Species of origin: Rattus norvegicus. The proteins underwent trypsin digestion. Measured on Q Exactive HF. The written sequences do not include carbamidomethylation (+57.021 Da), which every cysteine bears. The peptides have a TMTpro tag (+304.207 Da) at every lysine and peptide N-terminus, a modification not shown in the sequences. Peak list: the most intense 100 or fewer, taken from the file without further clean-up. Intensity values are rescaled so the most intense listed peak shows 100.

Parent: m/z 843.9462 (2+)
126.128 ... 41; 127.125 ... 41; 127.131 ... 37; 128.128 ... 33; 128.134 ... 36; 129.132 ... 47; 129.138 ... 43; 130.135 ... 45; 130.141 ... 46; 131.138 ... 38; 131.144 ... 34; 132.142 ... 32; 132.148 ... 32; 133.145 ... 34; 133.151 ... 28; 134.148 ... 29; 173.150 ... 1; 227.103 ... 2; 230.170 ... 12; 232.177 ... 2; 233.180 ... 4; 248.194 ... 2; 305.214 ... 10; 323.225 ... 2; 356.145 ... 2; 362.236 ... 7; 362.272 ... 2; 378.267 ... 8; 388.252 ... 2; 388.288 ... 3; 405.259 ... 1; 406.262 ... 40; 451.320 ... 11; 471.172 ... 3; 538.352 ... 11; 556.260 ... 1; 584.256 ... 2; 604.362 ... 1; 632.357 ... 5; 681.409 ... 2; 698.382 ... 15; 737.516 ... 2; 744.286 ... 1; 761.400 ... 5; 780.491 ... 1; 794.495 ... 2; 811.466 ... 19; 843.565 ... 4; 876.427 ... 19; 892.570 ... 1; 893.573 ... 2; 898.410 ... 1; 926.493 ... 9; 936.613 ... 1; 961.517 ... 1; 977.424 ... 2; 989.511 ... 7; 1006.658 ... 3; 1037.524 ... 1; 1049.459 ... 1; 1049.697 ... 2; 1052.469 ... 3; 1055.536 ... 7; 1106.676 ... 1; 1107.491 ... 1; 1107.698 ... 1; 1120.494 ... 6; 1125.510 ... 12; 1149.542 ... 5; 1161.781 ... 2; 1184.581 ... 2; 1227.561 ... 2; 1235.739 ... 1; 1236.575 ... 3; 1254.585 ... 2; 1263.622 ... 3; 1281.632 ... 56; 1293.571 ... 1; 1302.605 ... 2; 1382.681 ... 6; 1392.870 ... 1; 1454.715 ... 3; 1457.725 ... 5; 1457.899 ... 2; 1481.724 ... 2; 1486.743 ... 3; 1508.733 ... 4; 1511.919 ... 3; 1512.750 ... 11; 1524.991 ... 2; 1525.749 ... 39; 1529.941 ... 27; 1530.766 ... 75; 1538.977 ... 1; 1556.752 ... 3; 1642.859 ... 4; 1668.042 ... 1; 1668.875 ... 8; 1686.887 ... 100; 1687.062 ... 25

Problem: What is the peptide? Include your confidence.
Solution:
- TPEEDLCSK (very strong)

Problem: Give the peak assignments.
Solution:
| m/z | ion |
|---|---|
| 126.128 | tag reporter |
| 127.125 | tag reporter |
| 127.131 | tag reporter |
| 128.128 | tag reporter |
| 128.134 | tag reporter |
| 129.132 | tag reporter |
| 129.138 | tag reporter |
| 130.135 | tag reporter |
| 130.141 | tag reporter |
| 131.138 | tag reporter |
| 131.144 | tag reporter |
| 132.142 | tag reporter |
| 132.148 | tag reporter |
| 133.145 | tag reporter |
| 133.151 | tag reporter |
| 134.148 | tag reporter |
| 305.214 | whole tag |
| 356.145 | int(PEE) |
| 378.267 | a(1) |
| 406.262 | b(1) |
| 451.320 | y(1) |
| 471.172 | int(PEED) |
| 538.352 | y(2) |
| 584.256 | int(PEEDL) |
| 604.362 | a(3) |
| 632.357 | b(3) |
| 698.382 | y(3) |
| 744.286 | int(PEEDLC) |
| 761.400 | b(4) |
| 811.466 | y(4) |
| 876.427 | b(5) |
| 926.493 | y(5) |
| 961.517 | a(6) |
| 989.511 | b(6) |
| 1037.524 | y(6)-H2O |
| 1055.536 | y(6) |
| 1149.542 | b(7) |
| 1184.581 | y(7) |
| 1236.575 | b(8) |
| 1263.622 | y(8)-H2O |
| 1281.632 | y(8) |
| 1686.887 | prec |

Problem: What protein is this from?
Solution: Large ribosomal subunit protein bL28m (Mrpl28, A0A8I6AFT9), residues 148 to 156.

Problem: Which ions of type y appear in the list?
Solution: y1, y2, y3, y4, y5, y6, y7 and y8.